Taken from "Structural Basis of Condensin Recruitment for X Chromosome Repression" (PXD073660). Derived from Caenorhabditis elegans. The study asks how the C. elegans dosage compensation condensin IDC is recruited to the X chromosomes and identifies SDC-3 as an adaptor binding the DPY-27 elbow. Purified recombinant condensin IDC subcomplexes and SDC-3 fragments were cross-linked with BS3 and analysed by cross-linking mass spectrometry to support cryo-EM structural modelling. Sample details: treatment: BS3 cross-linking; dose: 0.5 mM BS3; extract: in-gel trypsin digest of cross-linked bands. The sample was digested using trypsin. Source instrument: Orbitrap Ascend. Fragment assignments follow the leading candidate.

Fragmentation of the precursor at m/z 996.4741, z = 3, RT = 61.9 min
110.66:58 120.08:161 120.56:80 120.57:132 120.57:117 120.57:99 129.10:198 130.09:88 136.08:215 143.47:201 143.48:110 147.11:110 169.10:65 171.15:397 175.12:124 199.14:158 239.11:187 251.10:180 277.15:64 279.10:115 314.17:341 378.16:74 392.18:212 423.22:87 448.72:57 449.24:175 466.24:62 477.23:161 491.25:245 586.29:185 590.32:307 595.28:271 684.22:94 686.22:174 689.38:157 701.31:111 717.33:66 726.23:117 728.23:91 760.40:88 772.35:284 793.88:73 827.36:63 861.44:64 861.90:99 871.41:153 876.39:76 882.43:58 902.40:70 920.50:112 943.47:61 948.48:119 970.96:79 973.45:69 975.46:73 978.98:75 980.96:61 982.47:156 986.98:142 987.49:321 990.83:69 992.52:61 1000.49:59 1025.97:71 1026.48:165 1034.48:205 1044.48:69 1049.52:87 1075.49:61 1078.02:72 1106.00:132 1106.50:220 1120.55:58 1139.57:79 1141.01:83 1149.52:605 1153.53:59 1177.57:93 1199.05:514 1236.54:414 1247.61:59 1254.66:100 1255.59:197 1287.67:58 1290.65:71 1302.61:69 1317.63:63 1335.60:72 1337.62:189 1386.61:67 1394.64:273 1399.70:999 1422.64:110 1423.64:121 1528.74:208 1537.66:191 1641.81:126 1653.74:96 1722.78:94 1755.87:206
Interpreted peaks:
y1+	147.11
y3+	423.22
y4+	586.29
y5+	701.31
y6+	772.35
y7+	871.41
y8+	1034.48
y9+	1149.52
y10+	1236.54
y11+	1335.60
y12+	1422.64
y13+	1537.66
y18++	1026.48
y19++	1106.50
y23++	1337.62
b2+	199.14
b3+	314.17
b4+	477.23
b5+	590.32
b6+	689.38
y1-H2O+	129.10
y1-NH3+	130.09
y6-NH3++	378.16
y24-NH3++	1386.61
a2+	171.15
a4+	449.24
internal-DYL	392.18
internal-VDYL	491.25
imm F	120.08
imm Y	136.08
y12+ M+1	1423.64
Possible sequences:
1. VVDYLVSC[+57.0215]SGALK[+58.0055]DSVSDYVADYFEK - 0.35
2. another sequence or form - 0.65
Measured neutral mass: 2986.400 Da